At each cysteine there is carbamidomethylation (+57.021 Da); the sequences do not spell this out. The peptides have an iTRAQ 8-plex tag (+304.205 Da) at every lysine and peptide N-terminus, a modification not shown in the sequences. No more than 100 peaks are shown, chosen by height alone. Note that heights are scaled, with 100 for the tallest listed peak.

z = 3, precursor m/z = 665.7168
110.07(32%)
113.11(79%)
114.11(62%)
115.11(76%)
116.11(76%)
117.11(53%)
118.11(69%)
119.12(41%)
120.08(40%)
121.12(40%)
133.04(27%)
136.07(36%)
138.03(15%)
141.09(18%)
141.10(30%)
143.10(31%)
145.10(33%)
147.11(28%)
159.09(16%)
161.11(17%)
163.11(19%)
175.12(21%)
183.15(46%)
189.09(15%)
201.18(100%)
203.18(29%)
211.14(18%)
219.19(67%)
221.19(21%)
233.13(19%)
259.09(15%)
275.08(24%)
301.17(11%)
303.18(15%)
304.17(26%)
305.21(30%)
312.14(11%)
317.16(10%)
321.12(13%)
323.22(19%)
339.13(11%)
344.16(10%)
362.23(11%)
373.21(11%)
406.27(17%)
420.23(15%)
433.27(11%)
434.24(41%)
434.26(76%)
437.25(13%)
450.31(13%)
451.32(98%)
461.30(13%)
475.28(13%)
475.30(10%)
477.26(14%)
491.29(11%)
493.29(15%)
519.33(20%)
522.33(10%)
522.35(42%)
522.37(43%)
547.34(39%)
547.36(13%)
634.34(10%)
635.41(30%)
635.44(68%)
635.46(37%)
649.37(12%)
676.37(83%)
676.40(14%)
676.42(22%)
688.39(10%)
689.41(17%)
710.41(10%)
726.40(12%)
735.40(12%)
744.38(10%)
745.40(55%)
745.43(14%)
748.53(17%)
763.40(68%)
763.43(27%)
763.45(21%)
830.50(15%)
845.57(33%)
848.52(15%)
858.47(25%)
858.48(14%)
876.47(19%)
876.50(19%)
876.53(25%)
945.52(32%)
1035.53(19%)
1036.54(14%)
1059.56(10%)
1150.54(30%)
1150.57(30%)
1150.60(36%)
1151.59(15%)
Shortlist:
1. ELESICNPIIAK (very strong)
Chemical formula: C74[13C]14H151N21[15N]2O26S
Intensity explained: 42%
Cleavages seen: 9 of 11
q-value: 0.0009
Stretches of unproven order: C6-N7, P8-I9
Annotation:
ion	m/z
y(1)	451.32
b(3)	676.37
reporter ion	113.11
b(1)	434.26
reporter ion	115.11
reporter ion	116.11
reporter ion	118.11
y(3)	635.44
b(4)	763.40
reporter ion	114.11
b(4)-18	745.40
reporter ion	117.11
y(2)	522.35
reporter ion	119.12
reporter ion	121.12
b(2)	547.34
y(5)	845.57
intact tag	305.21
b(7)	1150.57
immonium C(cam)	133.04
b(5)	876.50
b(5)-18	858.48

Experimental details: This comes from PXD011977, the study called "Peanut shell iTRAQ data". organism=Arachis hypogaea. Recorded for this sample: run type: fraction series; material: shell; extract: high-pH reversed-phase peptide fraction; itraq channels: mixed treatment conditions. The digest was prepared with trypsin. The mass spectrometer was TripleTOF 5600.